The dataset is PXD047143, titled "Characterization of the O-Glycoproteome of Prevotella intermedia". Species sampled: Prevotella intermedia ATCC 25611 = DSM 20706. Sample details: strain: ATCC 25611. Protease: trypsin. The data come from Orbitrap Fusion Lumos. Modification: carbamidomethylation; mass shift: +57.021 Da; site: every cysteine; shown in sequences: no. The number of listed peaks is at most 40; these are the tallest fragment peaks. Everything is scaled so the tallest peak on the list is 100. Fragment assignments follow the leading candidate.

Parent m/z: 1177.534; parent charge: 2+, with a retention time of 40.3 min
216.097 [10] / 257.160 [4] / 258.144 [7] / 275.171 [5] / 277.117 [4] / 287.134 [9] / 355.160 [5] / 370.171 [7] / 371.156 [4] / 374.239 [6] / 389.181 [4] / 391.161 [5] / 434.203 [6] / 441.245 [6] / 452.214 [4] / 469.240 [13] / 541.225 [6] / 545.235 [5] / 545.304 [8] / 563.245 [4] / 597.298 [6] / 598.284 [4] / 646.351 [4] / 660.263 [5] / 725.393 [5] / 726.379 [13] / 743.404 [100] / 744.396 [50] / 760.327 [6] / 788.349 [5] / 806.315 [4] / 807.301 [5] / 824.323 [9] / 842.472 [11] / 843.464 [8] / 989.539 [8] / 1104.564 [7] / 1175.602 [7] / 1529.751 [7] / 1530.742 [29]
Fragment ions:
| m/z | ion |
|---|---|
| 275.171 | y2 +QK |
| 374.239 | y3 +V |
| 545.304 | y5 +GN |
| 646.351 | y6 +T |
| 743.404 | y7 +P |
| 842.472 | y8 +V |
| 989.539 | y9 +F |
| 1104.564 | y10 +D |
| 1175.602 | y11 +A |
| 1530.742 | y14 +PQ(+0.98)E |
| 216.097 | b3 +SGA |
| 287.134 | b4 +A |
| 434.203 | b5 +F |
| 563.245 | b6 +E |
| 824.323 | b8 +NM(+15.99) |
| 257.160 | y2-H2O |
| 258.144 | y2-NH3 |
| 725.393 | y7-H2O |
| 726.379 | y7-NH3 |
| 545.235 | b6-H2O |
| 660.263 | b7-NH3 |
| 760.327 | b8-CH4SO |
| 806.315 | b8-H2O |
| 807.301 | b8-NH3 |
| 277.117 | internal FE |
| 370.171 | internal PTGN |
| 391.161 | internal FEN |
| 469.240 | internal PTGNV |
| 597.298 | internal PTGNVQ |
Sequences that fit:
1. SGAAFENM(+15.99)PQ(+0.98)EADFVPTGNVQK (90%)
Modifications: oxidation on M8 and deamidation on Q10; Calculated mass: 2353.0532 Da; Backbone bonds with an ion: 14 of 21; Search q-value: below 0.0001; Stretches of unproven order: S1-A3, N7-M8, P9-E11, G18-N19, Q21-K22